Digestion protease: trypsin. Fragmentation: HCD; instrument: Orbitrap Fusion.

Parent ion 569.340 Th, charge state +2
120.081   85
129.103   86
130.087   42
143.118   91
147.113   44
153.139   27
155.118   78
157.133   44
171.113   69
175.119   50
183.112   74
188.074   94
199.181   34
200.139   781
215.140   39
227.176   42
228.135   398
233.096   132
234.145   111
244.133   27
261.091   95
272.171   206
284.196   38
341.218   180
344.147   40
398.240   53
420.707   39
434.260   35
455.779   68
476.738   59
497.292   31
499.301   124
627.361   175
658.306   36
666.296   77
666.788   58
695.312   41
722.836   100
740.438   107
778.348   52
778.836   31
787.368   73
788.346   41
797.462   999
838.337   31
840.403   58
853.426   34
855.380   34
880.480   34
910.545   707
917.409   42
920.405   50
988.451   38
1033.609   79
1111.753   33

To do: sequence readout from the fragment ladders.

Precursor (2+) at m/z 569.340: neutral mass 1136.665 Da.

y ions read from the C-terminal end; the starting point is water plus a proton (19.018):
y1 175.119: +156.101 = R
y2 272.171: +97.052 = P
y4 499.301: +227.130 = perhaps A + R, or L/I + N, or Q + V (order unknown)
y5 627.361: +128.060 = Q
y6 740.438: +113.077 = L/I
y7 797.462: +57.024 = G
y8 910.545: +113.083 = L/I
Step from the final y ion to the whole peptide (MH+): 227.13 = perhaps A + R, or L/I + N, or Q + V (order unknown)

The b ladder begins at 1.007 (a proton) and is read from the N-terminus:
b2 228.135: +227.128 = perhaps A + R, or L/I + N, or Q + V (order unknown)
b3 341.218: +113.083 = L/I
b4 398.240: +57.022 = G

Sequence with mass gaps: (227.128 Da)LGLQ(227.130 Da)PR. L = Leu or Ile.

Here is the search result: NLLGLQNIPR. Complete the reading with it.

NL accounts for the 227.128 gap (calc. 227.127).
NI accounts for the 227.130 gap (calc. 227.127).
Whole peptide: calculated 1136.667 Da, measured 1136.665.

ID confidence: 99%
Fragment assignments: 143.118 (LG-CO internal) | 171.113 (LG internal) | 175.119 (y1) | 199.181 (LL-CO internal) | 200.139 (a2) | 227.176 (LL internal) | 228.135 (b2) | 272.171 (y2) | 284.196 (LLG internal) | 341.218 (b3) | 398.240 (b4) | 455.779 (y8^2+) | 499.301 (y4) | 627.361 (y5) | 740.438 (y6) | 797.462 (y7) | 910.545 (y8)